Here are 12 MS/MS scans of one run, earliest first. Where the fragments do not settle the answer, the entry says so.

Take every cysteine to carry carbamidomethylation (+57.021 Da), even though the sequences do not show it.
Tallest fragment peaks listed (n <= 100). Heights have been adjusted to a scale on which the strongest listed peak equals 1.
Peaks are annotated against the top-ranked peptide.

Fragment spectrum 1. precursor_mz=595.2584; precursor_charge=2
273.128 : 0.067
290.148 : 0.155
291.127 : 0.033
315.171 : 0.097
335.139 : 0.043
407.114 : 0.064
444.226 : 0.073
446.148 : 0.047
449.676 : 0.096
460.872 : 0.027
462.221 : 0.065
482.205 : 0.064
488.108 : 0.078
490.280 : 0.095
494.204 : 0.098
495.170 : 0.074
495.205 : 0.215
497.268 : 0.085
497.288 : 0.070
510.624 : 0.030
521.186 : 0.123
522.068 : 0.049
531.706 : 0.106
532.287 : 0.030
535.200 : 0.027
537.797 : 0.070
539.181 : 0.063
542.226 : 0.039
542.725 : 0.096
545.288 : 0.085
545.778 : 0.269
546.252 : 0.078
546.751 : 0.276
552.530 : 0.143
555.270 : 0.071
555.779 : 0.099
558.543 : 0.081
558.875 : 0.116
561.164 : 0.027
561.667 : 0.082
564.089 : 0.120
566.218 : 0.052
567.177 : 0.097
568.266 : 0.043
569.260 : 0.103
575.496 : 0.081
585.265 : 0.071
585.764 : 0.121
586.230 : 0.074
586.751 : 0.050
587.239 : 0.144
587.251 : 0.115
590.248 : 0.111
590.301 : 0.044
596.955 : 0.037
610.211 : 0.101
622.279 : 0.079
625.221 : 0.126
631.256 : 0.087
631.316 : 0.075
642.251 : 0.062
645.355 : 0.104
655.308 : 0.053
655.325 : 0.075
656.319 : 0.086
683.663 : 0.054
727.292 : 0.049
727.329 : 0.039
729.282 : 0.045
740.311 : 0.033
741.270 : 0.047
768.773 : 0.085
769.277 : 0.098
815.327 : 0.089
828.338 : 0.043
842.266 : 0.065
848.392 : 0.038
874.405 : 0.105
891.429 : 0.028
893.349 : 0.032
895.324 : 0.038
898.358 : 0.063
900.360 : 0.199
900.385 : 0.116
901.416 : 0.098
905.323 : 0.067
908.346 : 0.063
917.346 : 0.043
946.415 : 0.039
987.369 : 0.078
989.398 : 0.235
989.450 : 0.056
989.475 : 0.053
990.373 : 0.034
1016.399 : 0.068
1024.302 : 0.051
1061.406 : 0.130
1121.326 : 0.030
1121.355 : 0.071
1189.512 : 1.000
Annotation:
290.148 → y2
542.226 → y4
655.308 → y5
898.358 → y6
449.676 → y6^2
1061.406 → y7
535.200 → b3
900.360 → b6
631.256 → b4-17
586.751 → precursor-17^2
Match: KYY[Phospho]LHDDR
Estimated probability: 90%
Species: Homo sapiens
Observed mass: 1188.502 Da
Stretches of unproven order: H5-D6, D7-R8

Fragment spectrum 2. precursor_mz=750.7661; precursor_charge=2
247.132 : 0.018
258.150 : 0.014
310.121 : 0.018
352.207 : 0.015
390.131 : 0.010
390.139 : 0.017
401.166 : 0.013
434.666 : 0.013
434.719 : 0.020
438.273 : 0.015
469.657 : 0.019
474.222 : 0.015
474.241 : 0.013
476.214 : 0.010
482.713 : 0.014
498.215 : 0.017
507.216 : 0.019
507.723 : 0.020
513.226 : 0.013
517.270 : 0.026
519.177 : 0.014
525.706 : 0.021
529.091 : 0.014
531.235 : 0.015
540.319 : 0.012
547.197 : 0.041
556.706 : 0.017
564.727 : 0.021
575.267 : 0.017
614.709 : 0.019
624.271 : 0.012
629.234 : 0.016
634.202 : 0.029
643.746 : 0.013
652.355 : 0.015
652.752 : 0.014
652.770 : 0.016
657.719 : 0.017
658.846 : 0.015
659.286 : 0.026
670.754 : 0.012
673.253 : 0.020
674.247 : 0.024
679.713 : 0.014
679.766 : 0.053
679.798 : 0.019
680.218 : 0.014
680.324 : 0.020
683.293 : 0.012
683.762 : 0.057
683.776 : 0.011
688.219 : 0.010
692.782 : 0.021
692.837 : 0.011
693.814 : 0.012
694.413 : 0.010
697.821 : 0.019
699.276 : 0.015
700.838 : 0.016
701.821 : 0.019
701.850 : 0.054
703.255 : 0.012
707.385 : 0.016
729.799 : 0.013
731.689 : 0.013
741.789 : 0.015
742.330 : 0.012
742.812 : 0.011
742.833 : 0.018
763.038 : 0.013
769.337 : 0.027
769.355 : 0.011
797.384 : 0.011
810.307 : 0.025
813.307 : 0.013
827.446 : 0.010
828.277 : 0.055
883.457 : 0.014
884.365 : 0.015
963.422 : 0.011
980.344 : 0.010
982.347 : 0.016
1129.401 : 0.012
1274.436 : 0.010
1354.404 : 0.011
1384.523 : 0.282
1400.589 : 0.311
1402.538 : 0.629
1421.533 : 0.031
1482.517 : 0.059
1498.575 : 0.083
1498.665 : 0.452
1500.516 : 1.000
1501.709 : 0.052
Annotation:
673.253 → y5
810.307 → y6
982.347 → y8
390.131 → b3
519.177 → b4
634.202 → b5
828.277 → b7
1354.404 → b11
258.150 → y2-18
474.222 → y4-98
575.267 → y5-98
769.355 → y7-98
884.365 → y8-98
507.216 → y9-98^2
547.197 → y9-18^2
564.727 → y10-98^2
1500.516 → precursor
Match: [Gln->pyro-Glu]-QYDEDGHTS[Phospho]EEK
Estimated probability: 70%
Not ruled out: [Gln->pyro-Glu]-QYDEDGHT[Phospho]SEEK, probability 20%
Species: Homo sapiens
Observed mass: 1499.518 Da

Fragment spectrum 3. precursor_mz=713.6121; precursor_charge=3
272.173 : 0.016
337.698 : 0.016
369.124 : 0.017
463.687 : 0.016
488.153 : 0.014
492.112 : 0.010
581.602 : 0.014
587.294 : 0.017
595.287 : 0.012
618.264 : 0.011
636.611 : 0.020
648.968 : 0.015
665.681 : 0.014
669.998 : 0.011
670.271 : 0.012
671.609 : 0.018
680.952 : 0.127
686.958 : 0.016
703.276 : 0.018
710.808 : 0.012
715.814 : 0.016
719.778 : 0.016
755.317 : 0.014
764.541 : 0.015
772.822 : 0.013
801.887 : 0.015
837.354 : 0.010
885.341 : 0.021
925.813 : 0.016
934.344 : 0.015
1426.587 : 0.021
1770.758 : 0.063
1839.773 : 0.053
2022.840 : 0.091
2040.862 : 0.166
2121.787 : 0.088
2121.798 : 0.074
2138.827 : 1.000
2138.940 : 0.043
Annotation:
272.173 → y2
772.822 → y11^2
837.354 → y12^2
1770.758 → y13
934.344 → b14^2
1839.773 → y14-98
885.341 → b14-98^2
925.813 → b14-17^2
680.952 → precursor-98^3
2138.827 → precursor
Match: NSS[Phospho]PEDRY[Phospho]EEQERSPR
Estimated probability: 40%
Not ruled out: NSS[Phospho]PEDRYEEQERS[Phospho]PR, probability 30%; NS[Phospho]SPEDRY[Phospho]EEQERSPR, probability 10%; NS[Phospho]SPEDRYEEQERS[Phospho]PR, probability 5%
Species: Homo sapiens
Observed mass: 2137.814 Da

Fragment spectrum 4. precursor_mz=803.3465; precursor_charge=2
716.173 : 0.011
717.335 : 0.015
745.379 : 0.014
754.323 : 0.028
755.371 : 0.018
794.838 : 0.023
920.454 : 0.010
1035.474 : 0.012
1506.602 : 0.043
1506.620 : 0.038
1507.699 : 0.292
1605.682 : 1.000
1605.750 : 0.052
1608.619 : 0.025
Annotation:
920.454 → b8
1035.474 → b9
794.838 → precursor-17^2
1605.682 → precursor
Match: GRYEITAEDS[Phospho]QEK
Estimated probability: 60%
Observed mass: 1604.678 Da

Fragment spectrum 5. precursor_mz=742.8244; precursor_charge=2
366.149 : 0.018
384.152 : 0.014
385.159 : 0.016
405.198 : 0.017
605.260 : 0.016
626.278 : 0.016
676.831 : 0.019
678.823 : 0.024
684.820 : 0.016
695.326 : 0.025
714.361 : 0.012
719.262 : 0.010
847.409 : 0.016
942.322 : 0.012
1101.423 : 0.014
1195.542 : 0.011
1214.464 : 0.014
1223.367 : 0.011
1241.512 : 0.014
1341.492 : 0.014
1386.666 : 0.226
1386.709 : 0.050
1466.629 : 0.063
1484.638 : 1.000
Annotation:
1241.512 → y11
942.322 → b8
1484.638 → precursor
Match: RSSS[Phospho]EDAESLAPR
Estimated probability: 25%
Not ruled out: RSS[Phospho]SEDAESLAPR, probability 20%; RS[Phospho]SSEDAESLAPR, probability 5%
Observed mass: 1483.634 Da

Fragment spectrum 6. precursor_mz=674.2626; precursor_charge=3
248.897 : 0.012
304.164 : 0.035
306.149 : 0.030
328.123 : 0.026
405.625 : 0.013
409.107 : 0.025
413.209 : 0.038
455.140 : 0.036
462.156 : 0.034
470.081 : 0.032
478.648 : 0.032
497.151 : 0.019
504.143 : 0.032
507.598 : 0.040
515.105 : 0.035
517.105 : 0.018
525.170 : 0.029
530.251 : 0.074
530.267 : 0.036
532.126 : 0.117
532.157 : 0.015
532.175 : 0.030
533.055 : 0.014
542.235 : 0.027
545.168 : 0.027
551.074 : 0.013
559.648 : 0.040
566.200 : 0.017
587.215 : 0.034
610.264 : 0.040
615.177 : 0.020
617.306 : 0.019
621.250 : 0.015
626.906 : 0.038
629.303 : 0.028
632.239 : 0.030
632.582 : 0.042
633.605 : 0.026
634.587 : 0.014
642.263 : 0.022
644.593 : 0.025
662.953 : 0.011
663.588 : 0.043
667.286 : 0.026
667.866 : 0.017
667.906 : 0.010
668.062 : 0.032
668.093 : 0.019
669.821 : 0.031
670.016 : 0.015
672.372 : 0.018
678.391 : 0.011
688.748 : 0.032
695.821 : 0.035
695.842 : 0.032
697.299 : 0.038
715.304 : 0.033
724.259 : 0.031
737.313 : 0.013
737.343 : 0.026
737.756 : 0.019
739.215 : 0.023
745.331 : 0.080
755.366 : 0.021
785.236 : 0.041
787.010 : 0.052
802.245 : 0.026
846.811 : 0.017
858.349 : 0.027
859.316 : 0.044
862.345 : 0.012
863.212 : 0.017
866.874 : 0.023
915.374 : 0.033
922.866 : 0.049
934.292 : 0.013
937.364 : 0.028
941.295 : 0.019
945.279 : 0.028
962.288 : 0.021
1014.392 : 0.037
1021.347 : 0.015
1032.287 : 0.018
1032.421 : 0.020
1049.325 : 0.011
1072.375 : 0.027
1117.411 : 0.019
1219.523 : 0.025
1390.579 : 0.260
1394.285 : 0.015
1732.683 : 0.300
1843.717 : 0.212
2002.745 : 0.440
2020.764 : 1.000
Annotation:
304.164 → y2
530.251 → y4
1219.523 → y10
610.264 → y10^2
667.286 → y11^2
1390.579 → y12
745.331 → y13^2
1732.683 → y14
532.126 → b3
802.245 → b6
962.288 → b7
1049.325 → b8
859.316 → b14^2
737.313 → y6-17
1843.717 → y15-17
515.105 → b3-17
785.236 → b6-17
945.279 → b7-17
1032.287 → b8-17
737.756 → b12-17^2
934.292 → a7
2020.764 → precursor
Match: CQY[Phospho]VGNCSFAHSPEER
Estimated probability: 99%
Observed mass: 2019.766 Da
Stretches of unproven order: C1-Q2, F9-S12, P13-E14, E15-R16

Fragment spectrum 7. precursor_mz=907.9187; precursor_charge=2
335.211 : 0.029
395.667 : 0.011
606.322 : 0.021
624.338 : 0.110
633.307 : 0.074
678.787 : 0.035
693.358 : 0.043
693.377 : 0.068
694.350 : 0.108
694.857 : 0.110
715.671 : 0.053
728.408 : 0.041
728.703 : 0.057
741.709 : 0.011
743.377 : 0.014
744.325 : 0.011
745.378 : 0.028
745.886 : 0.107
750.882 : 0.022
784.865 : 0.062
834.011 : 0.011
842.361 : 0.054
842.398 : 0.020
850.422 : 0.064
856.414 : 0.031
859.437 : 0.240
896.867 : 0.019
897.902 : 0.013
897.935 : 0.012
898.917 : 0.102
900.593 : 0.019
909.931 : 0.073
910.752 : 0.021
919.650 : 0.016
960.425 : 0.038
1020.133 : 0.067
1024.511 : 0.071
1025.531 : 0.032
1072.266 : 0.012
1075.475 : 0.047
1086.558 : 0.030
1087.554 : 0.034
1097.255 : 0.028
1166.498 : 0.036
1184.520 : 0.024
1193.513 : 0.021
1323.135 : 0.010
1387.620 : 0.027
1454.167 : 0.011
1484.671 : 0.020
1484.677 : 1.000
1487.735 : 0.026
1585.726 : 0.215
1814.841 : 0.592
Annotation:
856.414 → y7
1024.511 → y9
1387.620 → y12
1484.677 → y13
1585.726 → y14
624.338 → b6
1184.520 → b11
1487.735 → y14-98
784.865 → y14-17^2
606.322 → b6-18
693.358 → b7-98
1086.558 → b11-98
898.917 → precursor-18^2
1814.841 → precursor
1087.554 → b11-98 isotope
Match: TQTPPVS[Phospho]PAPQPTEER
Estimated probability: 90%
Species: Homo sapiens
Observed mass: 1813.823 Da
Stretches of unproven order: T1-Q2, P5-V6, P8-A9, P10-Q11, P12-R16

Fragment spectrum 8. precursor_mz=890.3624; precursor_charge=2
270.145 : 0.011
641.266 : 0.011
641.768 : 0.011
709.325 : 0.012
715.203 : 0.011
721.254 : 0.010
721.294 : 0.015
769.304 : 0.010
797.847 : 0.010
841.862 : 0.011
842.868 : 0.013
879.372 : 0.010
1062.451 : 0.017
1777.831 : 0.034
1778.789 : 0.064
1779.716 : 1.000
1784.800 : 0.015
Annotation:
1779.716 → precursor
Match: KGAYGALMDEEDEGS[Phospho]K
Estimated probability: 35%
Not ruled out: KGAY[Phospho]GALMDEEDEGSK, probability 25%
Observed mass: 1778.710 Da

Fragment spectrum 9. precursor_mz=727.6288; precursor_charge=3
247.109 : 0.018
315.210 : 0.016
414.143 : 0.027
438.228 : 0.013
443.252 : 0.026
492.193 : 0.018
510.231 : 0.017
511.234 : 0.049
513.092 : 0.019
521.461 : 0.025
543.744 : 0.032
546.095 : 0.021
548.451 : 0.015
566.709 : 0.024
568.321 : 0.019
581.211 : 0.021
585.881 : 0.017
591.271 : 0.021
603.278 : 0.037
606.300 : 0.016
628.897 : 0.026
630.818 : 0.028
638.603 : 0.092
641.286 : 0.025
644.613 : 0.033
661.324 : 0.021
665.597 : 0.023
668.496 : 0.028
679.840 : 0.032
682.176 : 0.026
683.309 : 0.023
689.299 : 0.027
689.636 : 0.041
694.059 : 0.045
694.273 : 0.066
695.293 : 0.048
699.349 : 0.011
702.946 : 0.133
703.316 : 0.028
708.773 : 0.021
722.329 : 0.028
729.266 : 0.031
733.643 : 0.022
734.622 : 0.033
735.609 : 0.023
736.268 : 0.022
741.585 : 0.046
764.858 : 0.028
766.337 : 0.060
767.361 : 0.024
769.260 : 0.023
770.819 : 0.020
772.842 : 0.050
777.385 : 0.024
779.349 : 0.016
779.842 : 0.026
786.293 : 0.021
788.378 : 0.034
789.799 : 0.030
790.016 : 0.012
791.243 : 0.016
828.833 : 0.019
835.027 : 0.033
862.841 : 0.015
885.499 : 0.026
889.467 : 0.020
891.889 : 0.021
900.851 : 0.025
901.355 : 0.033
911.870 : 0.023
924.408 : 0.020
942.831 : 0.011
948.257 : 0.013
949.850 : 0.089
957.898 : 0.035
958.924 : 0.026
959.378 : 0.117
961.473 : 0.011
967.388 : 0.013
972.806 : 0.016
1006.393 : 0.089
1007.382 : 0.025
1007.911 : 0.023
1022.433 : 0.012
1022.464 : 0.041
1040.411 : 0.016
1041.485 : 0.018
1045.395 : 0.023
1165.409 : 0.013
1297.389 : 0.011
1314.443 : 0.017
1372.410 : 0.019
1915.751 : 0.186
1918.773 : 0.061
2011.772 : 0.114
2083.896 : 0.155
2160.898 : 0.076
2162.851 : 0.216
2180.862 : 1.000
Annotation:
603.278 → y5
766.337 → y6
924.408 → y8
511.234 → y9^2
772.842 → y13^2
1040.411 → y16^2
789.799 → b12^2
788.378 → y14-98^2
247.109 → b2-18
2180.862 → precursor
Match: TYY[Phospho]ESVRT[Phospho]PGTYPEDSR
Estimated probability: 35%
Not ruled out: TY[Phospho]YESVRT[Phospho]PGTYPEDSR, probability 25%; TYY[Phospho]ES[Phospho]VRTPGTYPEDSR, probability 10%; T[Phospho]YYESVRT[Phospho]PGTYPEDSR, probability 5%
Observed mass: 2179.865 Da

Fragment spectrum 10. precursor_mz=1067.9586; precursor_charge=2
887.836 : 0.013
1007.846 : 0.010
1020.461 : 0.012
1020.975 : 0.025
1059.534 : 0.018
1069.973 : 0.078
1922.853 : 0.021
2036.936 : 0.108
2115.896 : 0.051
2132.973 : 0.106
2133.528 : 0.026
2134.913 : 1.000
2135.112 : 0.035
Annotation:
2134.913 → precursor
Match: ASESSKPWPDATYGTGS[Phospho]ASR
Estimated probability: 15%
Not ruled out: ASESSKPWPDATYGTGSAS[Phospho]R, probability 15%; ASESSKPWPDATY[Phospho]GTGSASR, probability 10%; ASESSKPWPDATYGT[Phospho]GSASR, probability 5%
Observed mass: 2133.903 Da

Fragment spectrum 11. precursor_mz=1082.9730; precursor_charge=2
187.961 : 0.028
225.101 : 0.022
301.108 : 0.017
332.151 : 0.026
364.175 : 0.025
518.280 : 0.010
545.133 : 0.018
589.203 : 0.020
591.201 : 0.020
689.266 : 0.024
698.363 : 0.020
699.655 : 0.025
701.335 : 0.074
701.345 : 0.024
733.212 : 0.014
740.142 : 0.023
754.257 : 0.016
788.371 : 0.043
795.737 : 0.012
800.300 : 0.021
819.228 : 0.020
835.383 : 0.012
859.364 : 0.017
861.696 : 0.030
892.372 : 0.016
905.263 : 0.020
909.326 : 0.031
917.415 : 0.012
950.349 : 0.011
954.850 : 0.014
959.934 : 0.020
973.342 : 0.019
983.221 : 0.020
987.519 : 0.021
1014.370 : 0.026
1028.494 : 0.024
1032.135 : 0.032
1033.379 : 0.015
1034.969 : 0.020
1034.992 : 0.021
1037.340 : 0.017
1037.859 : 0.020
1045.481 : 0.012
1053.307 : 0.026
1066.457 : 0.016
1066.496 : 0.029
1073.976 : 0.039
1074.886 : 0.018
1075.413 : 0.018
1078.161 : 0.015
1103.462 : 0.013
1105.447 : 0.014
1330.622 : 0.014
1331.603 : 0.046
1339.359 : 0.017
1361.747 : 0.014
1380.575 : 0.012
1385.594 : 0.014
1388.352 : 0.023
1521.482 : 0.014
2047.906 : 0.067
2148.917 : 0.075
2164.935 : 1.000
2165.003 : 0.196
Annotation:
701.335 → y5
788.371 → y6
917.415 → y7
1045.481 → y8
1330.622 → y11
950.349 → b8
225.101 → b2-18
589.203 → b5-17
689.266 → b6-18
1103.462 → b10-17
1073.976 → precursor-18^2
2164.935 → precursor
Match: QNS[Phospho]PVTQDGIQESPWQDR
Estimated probability: 90%
Species: Homo sapiens
Observed mass: 2163.931 Da
Stretches of unproven order: Q1-Q7, G9-I10, P14-R18

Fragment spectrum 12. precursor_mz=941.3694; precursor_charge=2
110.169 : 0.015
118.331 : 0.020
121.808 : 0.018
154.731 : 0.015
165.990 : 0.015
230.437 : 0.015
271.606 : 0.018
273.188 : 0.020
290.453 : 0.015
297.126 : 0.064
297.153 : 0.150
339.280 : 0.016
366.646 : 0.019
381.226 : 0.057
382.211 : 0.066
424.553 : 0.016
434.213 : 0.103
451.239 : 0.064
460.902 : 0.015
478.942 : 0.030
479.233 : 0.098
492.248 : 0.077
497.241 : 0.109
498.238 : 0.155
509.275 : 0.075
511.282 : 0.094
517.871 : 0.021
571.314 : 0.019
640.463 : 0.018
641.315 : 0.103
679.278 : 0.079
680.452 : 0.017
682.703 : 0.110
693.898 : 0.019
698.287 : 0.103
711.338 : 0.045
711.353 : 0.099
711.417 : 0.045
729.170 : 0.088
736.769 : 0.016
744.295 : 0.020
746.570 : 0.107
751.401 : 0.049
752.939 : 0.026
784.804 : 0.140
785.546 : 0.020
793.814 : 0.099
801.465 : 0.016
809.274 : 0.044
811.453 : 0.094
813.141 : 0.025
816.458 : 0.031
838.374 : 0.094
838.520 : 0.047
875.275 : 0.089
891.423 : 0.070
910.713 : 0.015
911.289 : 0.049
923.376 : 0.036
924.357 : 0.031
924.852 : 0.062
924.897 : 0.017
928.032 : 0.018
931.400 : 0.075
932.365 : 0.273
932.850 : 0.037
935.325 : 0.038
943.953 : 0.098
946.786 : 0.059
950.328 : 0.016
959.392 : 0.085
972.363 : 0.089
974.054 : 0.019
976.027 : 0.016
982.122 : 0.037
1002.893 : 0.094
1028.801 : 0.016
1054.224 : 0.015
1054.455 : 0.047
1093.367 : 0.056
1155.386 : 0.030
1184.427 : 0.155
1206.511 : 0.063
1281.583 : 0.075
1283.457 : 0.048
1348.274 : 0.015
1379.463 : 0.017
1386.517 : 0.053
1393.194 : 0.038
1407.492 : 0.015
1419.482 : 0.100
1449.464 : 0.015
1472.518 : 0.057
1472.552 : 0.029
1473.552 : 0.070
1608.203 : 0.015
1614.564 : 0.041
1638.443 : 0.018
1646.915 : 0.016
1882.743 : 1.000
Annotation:
509.275 → y4
711.353 → y6
1184.427 → y9
1472.552 → y12
736.769 → y12^2
297.126 → b3
497.241 → b5
492.248 → y4-17
923.376 → y8-18
784.804 → y13-17^2
479.233 → b5-18
932.365 → precursor-18^2
932.850 → precursor-17^2
Match: [Gln->pyro-Glu]-QGQISSNY[Phospho]DDAMQFSK
Estimated probability: 85%
Species: Homo sapiens
Observed mass: 1880.724 Da
Stretches of unproven order: Q1-Q3, S6-N7, Y8-D10, A11-M12, Q13-K16

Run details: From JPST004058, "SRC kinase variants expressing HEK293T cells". Derived from Homo sapiens. Recorded for this sample: strain: HEK293T; material: cell lysate; extract: TiO2 phosphopeptide enrichment. The peptides come from proteins digested with trypsin.